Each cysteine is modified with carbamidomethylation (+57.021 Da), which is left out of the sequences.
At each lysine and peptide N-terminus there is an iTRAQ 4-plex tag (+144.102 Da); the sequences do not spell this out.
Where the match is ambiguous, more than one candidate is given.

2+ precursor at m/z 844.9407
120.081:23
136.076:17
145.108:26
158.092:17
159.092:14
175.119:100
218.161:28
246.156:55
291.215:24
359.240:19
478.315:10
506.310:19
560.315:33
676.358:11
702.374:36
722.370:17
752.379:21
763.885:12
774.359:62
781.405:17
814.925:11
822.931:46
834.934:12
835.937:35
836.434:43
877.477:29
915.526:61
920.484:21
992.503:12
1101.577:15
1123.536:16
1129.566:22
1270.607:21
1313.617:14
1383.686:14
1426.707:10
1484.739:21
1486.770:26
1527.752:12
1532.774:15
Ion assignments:
175.119  y_1
560.315  y_5
915.526  y_8
722.370  y_12^2+
246.156  b_1
359.240  b_2
506.310  b_3
774.359  b_5
1129.566  b_8
158.092  y_1-17
1313.617  y_11-17
1426.707  b_11-17
218.161  a_1
478.315  a_3
1101.577  a_8
835.937  precursor-18^2+
836.434  precursor-17^2+
120.081  imm F
145.108  cleaved tag
Possible sequences: {"TIFMDLIEVQSAR + a sodium ion in place of a proton (+21.982 Da) (site open)": 0.90}
Species: Mus musculus; Precursor neutral mass: 1687.867 Da

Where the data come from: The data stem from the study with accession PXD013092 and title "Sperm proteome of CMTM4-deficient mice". The biological material was derived from Mus musculus. Sample details: material: sperm; itraq mix: Cmtm4 knockout and wild type. Protease: trypsin. The instrument used was Q Exactive.